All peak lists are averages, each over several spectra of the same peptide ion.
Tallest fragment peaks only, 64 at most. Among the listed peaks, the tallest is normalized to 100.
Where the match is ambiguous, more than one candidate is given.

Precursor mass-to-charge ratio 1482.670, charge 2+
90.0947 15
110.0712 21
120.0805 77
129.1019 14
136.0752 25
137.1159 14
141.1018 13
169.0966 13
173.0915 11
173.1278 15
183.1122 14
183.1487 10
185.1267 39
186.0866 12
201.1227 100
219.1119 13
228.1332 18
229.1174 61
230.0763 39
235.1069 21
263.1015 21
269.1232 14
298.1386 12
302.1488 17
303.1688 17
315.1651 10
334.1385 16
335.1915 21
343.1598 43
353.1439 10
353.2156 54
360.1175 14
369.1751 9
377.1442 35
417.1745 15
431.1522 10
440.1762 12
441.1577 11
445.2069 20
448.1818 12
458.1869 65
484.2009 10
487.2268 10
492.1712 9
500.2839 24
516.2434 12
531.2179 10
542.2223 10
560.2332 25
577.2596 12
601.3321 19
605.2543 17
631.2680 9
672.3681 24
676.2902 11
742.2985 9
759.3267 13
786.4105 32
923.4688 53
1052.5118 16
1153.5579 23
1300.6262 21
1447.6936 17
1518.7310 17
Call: DLNDFATVN[+0.9840]ATYEAF[+0.9840]FTEHNATFPAR - very low; else DLNDFATVNATYEAF[+0.9840]FTEHN[+0.9840]ATFPAR - very low; else DLNDFATVNATYEAF[+0.9840]FTEHNATFPAR[+0.9840] - very low
Matched peaks for the first candidate: [(201.12, "a2"), (120.08, "imm(F)"), (458.19, "b4"), (229.12, "b2"), (343.16, "b3"), (377.14, "int(NDF)"), (136.08, "imm(Y)"), (110.07, "imm(H)"), (605.25, "b5"), (334.14, "int(DFA)"), (759.33, "b7-H2O"), (577.26, "a5"), (440.18, "b4-H2O"), (448.18, "int(NDFA)"), (441.16, "b4-NH3"), (676.29, "b6"), (315.17, "a3")]

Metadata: Sample source (organism): Escherichia coli. For these spectra the fragmentation method was HCD.